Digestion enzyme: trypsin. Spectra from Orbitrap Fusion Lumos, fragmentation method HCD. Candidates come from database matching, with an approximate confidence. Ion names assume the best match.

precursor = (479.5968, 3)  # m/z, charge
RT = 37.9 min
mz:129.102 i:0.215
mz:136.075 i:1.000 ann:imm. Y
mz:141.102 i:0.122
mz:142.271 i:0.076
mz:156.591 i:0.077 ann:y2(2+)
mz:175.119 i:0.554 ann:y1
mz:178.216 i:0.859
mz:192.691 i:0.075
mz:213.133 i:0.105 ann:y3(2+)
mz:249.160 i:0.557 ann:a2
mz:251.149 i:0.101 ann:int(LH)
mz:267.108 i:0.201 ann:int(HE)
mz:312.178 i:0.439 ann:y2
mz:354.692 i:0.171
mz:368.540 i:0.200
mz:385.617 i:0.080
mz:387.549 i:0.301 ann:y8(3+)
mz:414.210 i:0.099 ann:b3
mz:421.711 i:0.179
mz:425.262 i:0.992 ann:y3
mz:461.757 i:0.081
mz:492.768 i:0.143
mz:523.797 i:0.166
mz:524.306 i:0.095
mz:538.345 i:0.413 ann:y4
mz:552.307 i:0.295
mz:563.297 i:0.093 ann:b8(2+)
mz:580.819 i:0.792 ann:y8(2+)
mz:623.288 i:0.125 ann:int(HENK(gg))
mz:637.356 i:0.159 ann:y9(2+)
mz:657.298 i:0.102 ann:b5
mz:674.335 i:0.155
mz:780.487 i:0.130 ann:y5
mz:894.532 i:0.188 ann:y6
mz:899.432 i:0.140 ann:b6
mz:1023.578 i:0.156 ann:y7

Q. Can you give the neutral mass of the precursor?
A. Applying (m/z − 1.00728) × 3 yields 1435.769 Da.

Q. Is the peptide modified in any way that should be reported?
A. Yes, the peptide is modified: a diglycine remnant of ubiquitin on K6.

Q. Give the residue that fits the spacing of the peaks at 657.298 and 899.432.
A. The distance between the peaks is 242.134, which fits the residue mass of lysine (K) with a diglycine remnant of ubiquitin, 242.138.

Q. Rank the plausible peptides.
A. YLHENK(gg)IIHR [99%]